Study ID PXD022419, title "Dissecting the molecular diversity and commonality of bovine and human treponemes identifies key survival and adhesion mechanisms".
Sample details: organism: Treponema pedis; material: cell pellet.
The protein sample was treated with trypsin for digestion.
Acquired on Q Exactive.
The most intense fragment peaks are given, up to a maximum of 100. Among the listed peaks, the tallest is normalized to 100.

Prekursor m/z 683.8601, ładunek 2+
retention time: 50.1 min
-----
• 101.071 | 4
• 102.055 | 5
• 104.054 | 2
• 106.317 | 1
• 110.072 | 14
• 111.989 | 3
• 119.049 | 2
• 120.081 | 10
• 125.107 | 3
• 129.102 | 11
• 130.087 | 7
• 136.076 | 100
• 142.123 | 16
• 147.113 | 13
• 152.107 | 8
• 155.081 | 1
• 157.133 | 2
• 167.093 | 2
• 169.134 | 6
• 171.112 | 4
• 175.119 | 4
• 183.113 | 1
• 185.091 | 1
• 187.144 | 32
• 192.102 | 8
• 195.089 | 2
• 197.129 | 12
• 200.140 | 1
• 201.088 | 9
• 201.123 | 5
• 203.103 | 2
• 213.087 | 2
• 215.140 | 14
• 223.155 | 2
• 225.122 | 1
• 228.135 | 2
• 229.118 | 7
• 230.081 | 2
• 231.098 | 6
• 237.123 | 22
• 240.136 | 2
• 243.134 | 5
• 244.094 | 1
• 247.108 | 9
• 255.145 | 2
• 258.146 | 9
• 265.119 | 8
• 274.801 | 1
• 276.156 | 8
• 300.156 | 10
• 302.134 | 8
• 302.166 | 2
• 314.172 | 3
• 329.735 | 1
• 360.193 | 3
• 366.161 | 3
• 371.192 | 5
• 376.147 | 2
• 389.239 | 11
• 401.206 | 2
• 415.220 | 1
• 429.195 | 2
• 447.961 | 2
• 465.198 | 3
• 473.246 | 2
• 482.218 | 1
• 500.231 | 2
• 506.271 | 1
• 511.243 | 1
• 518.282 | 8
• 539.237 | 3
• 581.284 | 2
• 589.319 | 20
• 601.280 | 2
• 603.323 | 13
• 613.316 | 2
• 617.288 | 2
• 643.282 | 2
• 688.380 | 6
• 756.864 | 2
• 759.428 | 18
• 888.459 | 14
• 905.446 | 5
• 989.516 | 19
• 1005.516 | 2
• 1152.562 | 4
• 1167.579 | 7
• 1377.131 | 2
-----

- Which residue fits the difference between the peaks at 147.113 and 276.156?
  The step is 129.043; glutamate (E) has residue mass 129.043 and matches it.

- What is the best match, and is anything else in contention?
  LTYTEAVAELEK - 99%

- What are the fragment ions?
  136.076 immonium Y
187.144 a2
237.123 TY-CO internal
589.319 y5
989.516 y9
759.428 y7
215.140 b2
888.459 y8
147.113 y1
197.129 b2-H2O
129.102 y1-H2O
389.239 y3
300.156 EAV internal
201.088 EA internal
247.108 TY-H2O internal
258.146 y2-H2O
518.282 y4
302.134 TEA internal
265.119 TY internal
276.156 y2
130.087 y1-NH3
688.380 y6
231.098 TE internal
243.134 EL internal
371.192 EAVA internal
102.055 immonium E
1152.562 y10
171.112 AV internal
314.172 AEL internal
360.193 b3-H2O
465.198 YTEA internal
203.103 TE-CO internal
213.087 TE-H2O internal
401.206 TEAV internal
225.122 EL-H2O internal